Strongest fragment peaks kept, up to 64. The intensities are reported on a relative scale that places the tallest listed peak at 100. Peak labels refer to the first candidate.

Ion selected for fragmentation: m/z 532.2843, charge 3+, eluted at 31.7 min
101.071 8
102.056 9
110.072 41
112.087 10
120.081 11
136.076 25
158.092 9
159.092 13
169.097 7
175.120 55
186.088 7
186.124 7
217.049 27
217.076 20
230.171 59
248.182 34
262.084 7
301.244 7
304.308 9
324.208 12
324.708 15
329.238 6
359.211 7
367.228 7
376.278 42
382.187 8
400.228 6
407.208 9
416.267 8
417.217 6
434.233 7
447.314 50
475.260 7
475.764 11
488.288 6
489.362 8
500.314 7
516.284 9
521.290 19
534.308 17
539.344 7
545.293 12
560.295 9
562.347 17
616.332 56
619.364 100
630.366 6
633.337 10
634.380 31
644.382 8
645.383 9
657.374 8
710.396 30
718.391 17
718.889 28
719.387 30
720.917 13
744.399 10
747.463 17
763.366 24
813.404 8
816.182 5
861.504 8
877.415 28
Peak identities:
y1: 376.28
y2: 447.31
y3: 562.35
y4: 619.36
b1: 359.21
b2: 545.29
b3: 616.33
b4: 763.37
b5: 877.42
Imm-E: 102.06
Imm-W: 159.09
intact tag: 230.17
Shortlist:
#1 (+229.16)-EWAM(+15.99)NVGDAK(+229.16) (confident, 99%)
Modified residues: a TMT 6/10/11-plex tag on the N-terminus, oxidation on M4 and a TMT 6/10/11-plex tag on K10
Elemental formula: C64[13C]8H113N15[15N]2O21S
Theoretical neutral mass: 1593.8227 Da
Precursor error: +5.3 ppm
Intensity explained: 37%
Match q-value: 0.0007
Protein: Catechol O-methyltransferase (Comt, P22734)
Species: Rattus norvegicus
Order not shown by the fragments: none

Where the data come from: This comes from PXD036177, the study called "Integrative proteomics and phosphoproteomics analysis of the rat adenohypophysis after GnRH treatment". Origin (species): Rattus norvegicus. The sample was digested using trypsin. Spectra were acquired by HCD fragmentation; the instrument was Q Exactive HF.